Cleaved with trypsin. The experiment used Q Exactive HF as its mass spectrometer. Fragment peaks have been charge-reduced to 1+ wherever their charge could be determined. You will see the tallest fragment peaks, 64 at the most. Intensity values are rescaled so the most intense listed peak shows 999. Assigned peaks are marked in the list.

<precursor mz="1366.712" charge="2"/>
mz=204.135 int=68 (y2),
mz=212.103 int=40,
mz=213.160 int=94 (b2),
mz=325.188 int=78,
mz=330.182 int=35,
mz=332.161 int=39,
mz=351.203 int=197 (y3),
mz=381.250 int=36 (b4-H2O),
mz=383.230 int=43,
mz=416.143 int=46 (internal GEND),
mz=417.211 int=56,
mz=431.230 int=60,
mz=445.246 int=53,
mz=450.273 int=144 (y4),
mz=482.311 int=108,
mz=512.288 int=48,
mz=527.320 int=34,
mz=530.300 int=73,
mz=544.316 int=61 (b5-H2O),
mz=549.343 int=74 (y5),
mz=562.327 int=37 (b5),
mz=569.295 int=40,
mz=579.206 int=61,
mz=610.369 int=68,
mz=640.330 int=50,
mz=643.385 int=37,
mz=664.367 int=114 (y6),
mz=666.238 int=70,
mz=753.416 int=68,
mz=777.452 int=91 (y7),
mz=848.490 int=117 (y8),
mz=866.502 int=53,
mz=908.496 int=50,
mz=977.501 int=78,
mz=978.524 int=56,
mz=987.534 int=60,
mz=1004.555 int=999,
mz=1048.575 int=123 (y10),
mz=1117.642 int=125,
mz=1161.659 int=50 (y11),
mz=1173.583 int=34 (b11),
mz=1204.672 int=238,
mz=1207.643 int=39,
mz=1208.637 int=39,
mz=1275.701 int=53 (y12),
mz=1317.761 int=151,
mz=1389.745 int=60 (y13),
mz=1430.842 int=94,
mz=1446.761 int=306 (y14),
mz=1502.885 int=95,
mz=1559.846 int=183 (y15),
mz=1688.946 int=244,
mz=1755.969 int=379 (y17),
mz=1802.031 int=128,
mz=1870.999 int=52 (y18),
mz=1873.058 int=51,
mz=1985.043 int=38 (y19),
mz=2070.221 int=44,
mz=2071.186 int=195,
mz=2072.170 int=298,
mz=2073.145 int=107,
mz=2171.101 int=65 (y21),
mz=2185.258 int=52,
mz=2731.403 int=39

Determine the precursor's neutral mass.
2731.409 Da, where the mass equals 2 times (m/z − 1.00728).

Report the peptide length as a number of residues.
The peptide has 26 residues.

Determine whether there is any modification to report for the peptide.
Negative.

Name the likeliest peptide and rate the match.
VLVSYGENDPVLGNNLAEALDVVFGK (prob. 0.99)